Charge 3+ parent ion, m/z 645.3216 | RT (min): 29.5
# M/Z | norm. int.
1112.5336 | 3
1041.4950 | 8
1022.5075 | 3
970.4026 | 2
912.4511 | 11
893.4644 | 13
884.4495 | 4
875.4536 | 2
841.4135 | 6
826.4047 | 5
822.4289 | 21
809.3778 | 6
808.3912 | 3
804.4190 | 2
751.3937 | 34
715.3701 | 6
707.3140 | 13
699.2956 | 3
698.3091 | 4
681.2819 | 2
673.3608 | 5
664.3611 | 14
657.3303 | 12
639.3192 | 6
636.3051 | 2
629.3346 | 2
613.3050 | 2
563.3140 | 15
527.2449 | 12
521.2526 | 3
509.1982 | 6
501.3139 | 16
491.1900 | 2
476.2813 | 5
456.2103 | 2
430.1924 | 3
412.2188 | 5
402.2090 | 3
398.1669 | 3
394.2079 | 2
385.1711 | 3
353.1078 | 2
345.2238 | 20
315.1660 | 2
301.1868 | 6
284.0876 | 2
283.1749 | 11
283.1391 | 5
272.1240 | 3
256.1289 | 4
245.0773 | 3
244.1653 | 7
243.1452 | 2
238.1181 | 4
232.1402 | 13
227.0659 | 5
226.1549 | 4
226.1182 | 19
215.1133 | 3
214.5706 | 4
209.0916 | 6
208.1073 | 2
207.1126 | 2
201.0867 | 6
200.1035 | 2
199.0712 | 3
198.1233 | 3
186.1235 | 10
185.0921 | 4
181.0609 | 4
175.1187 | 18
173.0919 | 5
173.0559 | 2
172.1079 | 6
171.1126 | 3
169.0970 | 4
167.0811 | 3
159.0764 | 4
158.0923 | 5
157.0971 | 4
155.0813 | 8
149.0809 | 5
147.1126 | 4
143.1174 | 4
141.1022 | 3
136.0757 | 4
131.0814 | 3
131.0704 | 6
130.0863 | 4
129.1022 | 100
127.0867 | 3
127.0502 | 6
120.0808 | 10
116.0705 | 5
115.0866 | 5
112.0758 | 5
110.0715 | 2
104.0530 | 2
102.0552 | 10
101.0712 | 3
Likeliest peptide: GTSRPGTPSAEAASTSSTLR (confident, 99%)
Elemental formula: C77H132N26O32
Precursor error: -3.7 ppm
Source protein: General transcription factor IIF subunit 1 (Gtf2f1, Q3THK3)
Protein positions: 383-402
Order not fixed by the main ion series: G1-T2, S3-R4, P5-T7, P8-S9, S17-L19
Peaks accounted for:
  102.06 immonium E
  131.08 a2
  158.09 y1-NH3
  159.08 b2
  175.12 y1
  186.12 y3-H2O++
  238.12 int. PGT-H2O
  256.13 int. PGT
  272.12 int. AEA
  385.17 int. PSAE
  402.21 b4
  456.21 int. PSAEA
  476.28 y4
  521.25 b11++
  527.24 int. PSAEAA
  563.31 y5
  629.33 a7
  639.32 y13++
  657.33 b7
  664.36 y6
  751.39 y7
  804.42 y8-H2O
  822.43 y8
  841.41 b9
  875.45 y9-H2O
  893.46 y9
  912.45 b10
  1022.51 y10
  1041.50 b11
  1112.53 b12

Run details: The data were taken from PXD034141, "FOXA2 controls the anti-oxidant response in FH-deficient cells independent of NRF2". Source species: Mus musculus. Sample conditions: strain: Fh1-/- clone 1 cell line; material: cells; genotype: Fh1 knockout; time: 48 hours culture; extract: RIME immunoprecipitation, on-bead tryptic digest. Peptides were produced with trypsin as the protease. Acquired on Q Exactive HF with HCD.